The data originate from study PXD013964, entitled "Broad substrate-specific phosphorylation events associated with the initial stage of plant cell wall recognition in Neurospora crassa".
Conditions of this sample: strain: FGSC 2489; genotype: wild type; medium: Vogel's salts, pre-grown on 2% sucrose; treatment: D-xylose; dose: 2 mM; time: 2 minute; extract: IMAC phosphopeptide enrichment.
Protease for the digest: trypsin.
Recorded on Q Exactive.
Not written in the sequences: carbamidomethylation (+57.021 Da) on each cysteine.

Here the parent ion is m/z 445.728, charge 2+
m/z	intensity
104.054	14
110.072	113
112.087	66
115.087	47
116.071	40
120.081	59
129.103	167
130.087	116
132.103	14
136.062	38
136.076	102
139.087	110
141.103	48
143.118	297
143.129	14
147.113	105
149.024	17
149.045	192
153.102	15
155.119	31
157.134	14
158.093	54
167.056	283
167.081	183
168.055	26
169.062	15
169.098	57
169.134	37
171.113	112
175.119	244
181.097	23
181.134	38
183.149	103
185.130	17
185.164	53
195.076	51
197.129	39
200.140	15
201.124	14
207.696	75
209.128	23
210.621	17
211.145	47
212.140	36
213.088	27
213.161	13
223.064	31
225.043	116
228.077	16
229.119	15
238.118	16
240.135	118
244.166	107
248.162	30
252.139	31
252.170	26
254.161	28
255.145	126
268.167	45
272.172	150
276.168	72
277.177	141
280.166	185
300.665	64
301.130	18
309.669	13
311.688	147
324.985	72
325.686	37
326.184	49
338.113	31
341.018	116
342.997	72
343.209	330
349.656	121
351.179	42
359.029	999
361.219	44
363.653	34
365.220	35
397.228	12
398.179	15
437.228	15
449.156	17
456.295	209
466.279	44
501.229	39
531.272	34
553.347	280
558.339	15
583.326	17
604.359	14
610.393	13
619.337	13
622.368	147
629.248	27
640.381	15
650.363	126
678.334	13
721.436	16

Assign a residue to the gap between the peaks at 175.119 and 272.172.
A gap of 97.053 fits proline (P), residue mass 97.053.

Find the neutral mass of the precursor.
Using (m/z − 1.00728) × 2, the mass is 889.441 Da.

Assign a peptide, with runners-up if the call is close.
#1 AVS[+79.9663]PLAPR (0.99)

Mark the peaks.
343.209 -> y3+, 143.118 -> a2+, 553.347 -> y5+, 175.119 -> y1+, 456.295 -> y4+, 272.172 -> y2+, 622.368 -> y6-H3PO4+, 311.688 -> y6-H3PO4++, 277.177 -> y5++, 255.145 -> y2-NH3+, 240.135 -> b3-H3PO4+, 171.113 -> b2+, 112.087 -> imm R-NH3, 158.093 -> y1-NH3+, 326.184 -> y3-NH3+, 361.219 -> y7-H3PO4++, 338.113 -> b3+, 254.161 -> y2-H2O+, 721.436 -> y7-H3PO4+, 153.102 -> b2-H2O+